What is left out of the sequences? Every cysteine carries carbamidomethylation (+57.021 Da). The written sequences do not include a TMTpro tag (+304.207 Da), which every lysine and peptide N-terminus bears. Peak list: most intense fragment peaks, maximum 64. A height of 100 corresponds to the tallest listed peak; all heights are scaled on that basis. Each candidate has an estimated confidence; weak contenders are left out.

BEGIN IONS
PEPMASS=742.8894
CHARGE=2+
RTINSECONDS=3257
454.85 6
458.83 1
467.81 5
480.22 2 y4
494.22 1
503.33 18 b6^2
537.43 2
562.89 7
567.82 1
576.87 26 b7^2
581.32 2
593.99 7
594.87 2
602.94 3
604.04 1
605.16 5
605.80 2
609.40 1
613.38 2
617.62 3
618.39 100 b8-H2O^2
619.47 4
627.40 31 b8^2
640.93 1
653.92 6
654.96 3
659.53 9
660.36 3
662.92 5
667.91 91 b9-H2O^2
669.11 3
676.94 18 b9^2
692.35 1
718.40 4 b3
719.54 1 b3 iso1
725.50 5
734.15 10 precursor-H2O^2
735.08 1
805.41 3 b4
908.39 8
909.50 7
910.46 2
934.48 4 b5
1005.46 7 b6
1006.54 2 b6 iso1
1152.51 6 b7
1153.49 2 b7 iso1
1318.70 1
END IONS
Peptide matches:
1. LYHSEAFTVN, high, 99%
Mods: only the fixed ones
Mass error: +0.7 ppm
Explained intensity: 75%
Source protein: Alpha-1-antitrypsin (SERPINA1, P01009)
Location: 161-170
Taxon: Homo sapiens
Specificity: one end was not made by the enzyme
Residues whose order the peaks leave open: L1-H3

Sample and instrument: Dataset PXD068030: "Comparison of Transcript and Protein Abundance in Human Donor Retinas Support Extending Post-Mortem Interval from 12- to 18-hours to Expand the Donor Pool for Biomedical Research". Sample organism: Homo sapiens. The sample: material: retina (macular punch inferior to fovea); mixed in multiplex: post-mortem interval 12 h and 18 h, 7 donors; fraction: high pH fraction 23% acetonitrile. Digest: trypsin. The peptide ions were fragmented by CID; the mass spectrometer was Orbitrap Eclipse. Expect fragment mass errors of up to 0.5 m/z.